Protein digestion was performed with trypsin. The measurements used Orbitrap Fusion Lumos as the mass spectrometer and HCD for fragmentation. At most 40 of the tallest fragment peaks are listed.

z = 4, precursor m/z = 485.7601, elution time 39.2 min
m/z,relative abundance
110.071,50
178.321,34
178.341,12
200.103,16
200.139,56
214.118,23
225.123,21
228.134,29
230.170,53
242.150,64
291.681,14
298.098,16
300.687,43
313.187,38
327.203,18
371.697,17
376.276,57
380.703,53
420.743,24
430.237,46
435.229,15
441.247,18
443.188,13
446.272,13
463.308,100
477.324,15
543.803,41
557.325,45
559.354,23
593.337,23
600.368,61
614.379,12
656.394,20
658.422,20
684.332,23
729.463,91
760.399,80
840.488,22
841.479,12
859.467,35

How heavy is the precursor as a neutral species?
Multiplying (m/z − 1.00728) by 4 gives a neutral mass of 1939.011 Da.

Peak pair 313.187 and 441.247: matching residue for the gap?
The gap equals 128.060 and corresponds to glutamine (Q), which has a residue mass of 128.059.

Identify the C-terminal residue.
Lysine, K.

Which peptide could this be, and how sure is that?
LQAQQDAVNIVC[+57.0215]HSK[+229.1629]
Match probability: 0.99

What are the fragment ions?
imm. H 110.071, int QA 200.103, int NI-CO 200.139, int VN 214.118, b2-NH3 225.123, int NI 228.134, cleaved tag 230.170, b2 242.150, y3-H2O++ 291.681, int C[+57.0215]H 298.098, y3++ 300.687, b3 313.187, int VNI 327.203, y4-H2O++ 371.697, y1 376.276, y4++ 380.703, y5++ 430.237, b4 441.247, int AQQD 443.188, y2 463.308, y7++ 543.803, y8++ 593.337, y3 600.368, b6 684.332, y4 760.399, y5 859.467